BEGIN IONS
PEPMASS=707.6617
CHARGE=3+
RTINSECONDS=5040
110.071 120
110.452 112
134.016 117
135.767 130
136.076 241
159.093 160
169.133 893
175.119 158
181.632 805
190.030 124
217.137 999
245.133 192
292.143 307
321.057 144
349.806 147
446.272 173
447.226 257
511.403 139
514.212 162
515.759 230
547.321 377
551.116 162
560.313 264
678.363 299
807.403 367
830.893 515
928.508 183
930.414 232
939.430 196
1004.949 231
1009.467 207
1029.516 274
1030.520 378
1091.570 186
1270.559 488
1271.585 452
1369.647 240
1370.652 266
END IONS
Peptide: IMDTPGHVNFSDEMTASLR
Confidence: 99%
PTMs: none
Calculated monoisotopic mass: 2119.9667 Da
Backbone bonds with an ion: 9 of 18
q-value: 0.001
Cleavage: one end was not made by the enzyme
Residues the ladder does not order: I1-M2, D3-T4, P5-H7, V8-F10, S11-D12, A16-L18
Marked peaks: y1 175.12 | y4 446.27 | y5 547.32 | y6 678.36 | y7 807.40 | y9 1009.47 | y12 1369.65 | y15++ 830.89 | b2 245.13 | y17-NH3++ 930.41 | a2 217.14 | int PGH 292.14 | imm(H) 110.07 | y12 13C 1370.65

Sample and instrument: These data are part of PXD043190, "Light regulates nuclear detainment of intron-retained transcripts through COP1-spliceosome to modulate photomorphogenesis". Sample: Arabidopsis thaliana. Recorded for this sample: genotype: DCS3 overexpression (HA tag); treatment: immunoprecipitation bait DCS3 (HA tag). The digestion used trypsin. Precursors were fragmented using HCD; instrument: Orbitrap Fusion.